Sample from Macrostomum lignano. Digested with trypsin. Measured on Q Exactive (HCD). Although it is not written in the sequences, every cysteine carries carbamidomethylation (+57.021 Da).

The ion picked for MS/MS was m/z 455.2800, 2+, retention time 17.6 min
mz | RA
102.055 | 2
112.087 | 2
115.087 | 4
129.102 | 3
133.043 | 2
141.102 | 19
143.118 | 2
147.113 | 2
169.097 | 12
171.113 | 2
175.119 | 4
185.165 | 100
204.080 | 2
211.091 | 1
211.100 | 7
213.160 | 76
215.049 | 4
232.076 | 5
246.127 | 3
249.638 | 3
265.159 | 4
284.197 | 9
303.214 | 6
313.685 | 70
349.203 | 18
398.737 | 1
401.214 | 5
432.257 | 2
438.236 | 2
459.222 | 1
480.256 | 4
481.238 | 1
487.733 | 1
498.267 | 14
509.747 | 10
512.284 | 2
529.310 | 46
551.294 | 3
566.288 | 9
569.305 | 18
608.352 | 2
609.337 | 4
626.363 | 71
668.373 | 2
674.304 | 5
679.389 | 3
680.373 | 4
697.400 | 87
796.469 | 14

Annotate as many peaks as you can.
102.06 is immonium E, 112.09 is immonium R-NH3, 129.10 is y1-H2O, 141.10 is int(AP-CO), 143.12 is int(VA-CO), 147.11 is y1, 169.10 is int(AP), 171.11 is int(VA), 185.17 is a2, 213.16 is b2, 265.16 is y4^2+, 284.20 is b3, 303.21 is y2, 313.69 is y5^2+, 349.20 is y6^2+, 398.74 is y7^2+, 432.26 is y3, 480.26 is int(PPER), 512.28 is y4-NH3, 529.31 is y4, 608.35 is y5-H2O, 609.34 is y5-NH3, 626.36 is y5, 679.39 is y6-H2O, 680.37 is y6-NH3, 697.40 is y6, 796.47 is y7

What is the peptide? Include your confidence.
IVAPPERK
Assignment confidence: 99%

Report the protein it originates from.
Sulfotransfer_1 domain-containing protein (A0A1I8G819), residues 948 to 955 (other genes whose proteins hold it: 18).

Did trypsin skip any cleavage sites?
1 found, after R7.

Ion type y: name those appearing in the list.
y1, y2, y3, y4, y5, y6 and y7.

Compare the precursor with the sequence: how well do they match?
From the calculated m/z, 455.2795, an error of +1.2 ppm follows.